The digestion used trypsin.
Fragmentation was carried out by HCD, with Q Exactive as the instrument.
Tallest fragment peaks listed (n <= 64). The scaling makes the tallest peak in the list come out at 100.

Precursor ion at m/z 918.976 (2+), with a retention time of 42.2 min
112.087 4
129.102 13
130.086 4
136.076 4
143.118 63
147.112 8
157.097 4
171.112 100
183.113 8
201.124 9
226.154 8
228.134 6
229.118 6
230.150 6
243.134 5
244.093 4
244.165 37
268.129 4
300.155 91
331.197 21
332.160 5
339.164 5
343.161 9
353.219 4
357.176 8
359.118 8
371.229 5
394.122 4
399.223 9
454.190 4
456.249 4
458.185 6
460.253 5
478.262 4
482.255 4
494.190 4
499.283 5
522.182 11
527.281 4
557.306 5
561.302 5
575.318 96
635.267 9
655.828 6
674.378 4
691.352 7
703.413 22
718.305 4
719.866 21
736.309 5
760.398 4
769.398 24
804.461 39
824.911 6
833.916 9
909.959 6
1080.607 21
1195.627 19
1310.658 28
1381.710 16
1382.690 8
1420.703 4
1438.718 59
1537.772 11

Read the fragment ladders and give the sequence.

The precursor ion at m/z 918.976 carries charge 2+, so its neutral mass is 1835.937 Da.

y fragments, read from the C-terminus, starting with one water and one proton (19.018):
y1 147.112: +128.094 = K
y2 244.165: +97.053 = P
y3 331.197: +87.032 = S
y4 478.262: +147.065 = F
y5 575.318: +97.056 = P
y6 703.413: +128.095 = K
y7 804.461: +101.048 = T
y9 1080.607: +276.146 = possibly L/I + Y (order not shown)
y10 1195.627: +115.020 = D
y11 1310.658: +115.031 = D
y12 1381.710: +71.052 = A
y13 1438.718: +57.008 = G
y14 1537.772: +99.054 = V
Intact peptide (MH+) less the final y ion: 299.17 = possibly L/I + W (order not shown)

b fragments, read from the N-terminus, starting with one proton (1.007):
b2 171.112: +170.105 = possibly A + V, or G + L/I (order not shown)
b3 300.155: +129.043 = E
b4 399.223: +99.068 = V
b5 456.249: +57.026 = G
b6 527.281: +71.032 = A

Reading, N- to C-terminus: [170.105 Da]EVGADD[276.146 Da]TKPFSPK (unresolved stretches are given as masses).

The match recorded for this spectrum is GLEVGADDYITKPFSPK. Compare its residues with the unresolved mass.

GL weighs 170.106, for the gap of 170.105.
YI weighs 276.147, for the gap of 276.146.
The peptide's calculated mass is 1835.931 Da.

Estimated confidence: very strong
Marked peaks:
y1-18 129.102
y1-17 130.086
immonium Y 136.076
a2 143.118
y1 147.112
VG internal 157.097
b2 171.112
EV-28 internal 201.124
y2-18 226.154
VGA internal 228.134
EV internal 229.118
TK internal 230.150
LE internal 243.134
GAD internal 244.093
y2 244.165
b3 300.155
y3 331.197
PFS internal 332.160
VGAD internal 343.161
EVGA internal 357.176
GADD internal 359.118
a4 371.229
DDY internal 394.122
b4 399.223
b5 456.249
y4-18 460.253
y4 478.262
a6 499.283
b6 527.281
y5-18 557.306
y5 575.318
y11^2 655.828
y12^2 691.352
y6 703.413
y13^2 719.866
y14-18^2 760.398
y14^2 769.398
y7 804.461
y15-18^2 824.911
y15^2 833.916
p-18^2 909.959
y9 1080.607
y10 1195.627
y11 1310.658
y12 1381.710
y13-18 1420.703
y13 1438.718
y14 1537.772